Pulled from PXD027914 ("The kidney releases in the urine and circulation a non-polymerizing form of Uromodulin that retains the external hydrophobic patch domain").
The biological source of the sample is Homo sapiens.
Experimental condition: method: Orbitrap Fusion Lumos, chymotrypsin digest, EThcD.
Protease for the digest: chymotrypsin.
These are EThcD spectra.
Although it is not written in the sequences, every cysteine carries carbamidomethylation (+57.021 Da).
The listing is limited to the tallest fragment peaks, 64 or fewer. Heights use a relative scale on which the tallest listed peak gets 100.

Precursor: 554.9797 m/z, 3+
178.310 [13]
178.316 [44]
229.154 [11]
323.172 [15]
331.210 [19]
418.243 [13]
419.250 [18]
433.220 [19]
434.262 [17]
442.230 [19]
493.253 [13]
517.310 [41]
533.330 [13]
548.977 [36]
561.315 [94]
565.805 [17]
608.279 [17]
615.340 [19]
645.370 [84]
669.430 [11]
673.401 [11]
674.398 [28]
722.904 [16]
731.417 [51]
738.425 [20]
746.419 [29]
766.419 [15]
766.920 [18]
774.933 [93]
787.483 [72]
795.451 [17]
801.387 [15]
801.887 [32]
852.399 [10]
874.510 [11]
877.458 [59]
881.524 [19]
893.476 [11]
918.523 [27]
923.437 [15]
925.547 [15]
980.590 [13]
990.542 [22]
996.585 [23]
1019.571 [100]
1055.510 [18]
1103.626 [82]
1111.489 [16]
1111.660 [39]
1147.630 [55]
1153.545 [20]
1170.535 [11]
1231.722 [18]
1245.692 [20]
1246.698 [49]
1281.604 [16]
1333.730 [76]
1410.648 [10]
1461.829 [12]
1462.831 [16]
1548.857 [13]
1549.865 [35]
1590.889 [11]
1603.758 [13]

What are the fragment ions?
  434.26 y4
  533.33 y5
  893.48 y8
  331.21 z3
  418.24 z4
  517.31 z5
  645.37 z6
  746.42 z7
  877.46 z8
  990.54 z9
  1103.63 z10
  1231.72 z11
  738.43 z13 2+
  795.45 z14 2+
  565.81 b10 2+
  615.34 b11 2+
  722.90 b13 2+
  766.42 b14 2+
  433.22 c4
  561.32 c5
  674.40 c6
  787.48 c7
  918.52 c8
  1019.57 c9
  1147.63 c10
  1246.70 c11
  1333.73 c12
  1461.83 c13
  731.42 c13 2+
  1548.86 c14
  774.93 c14 2+
  419.25 z4+H
  1590.89 z14+H
  1245.69 c11-H
  548.98 p-H2O 3+
  766.92 b14 2+ M+1
  1462.83 c13 M+1

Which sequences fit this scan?
* GNFPKLIMTQVSKSL, secure, 99%

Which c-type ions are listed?
c4, c5, c6, c7, c8, c9, c10, c11, c12, c13 and c14.

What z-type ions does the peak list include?
z3, z4, z5, z6, z7, z8, z9, z10, z11, z13 and z14.

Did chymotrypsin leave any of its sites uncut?
The number of missed sites is 1: after L6.

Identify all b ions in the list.
b10, b11, b13 and b14.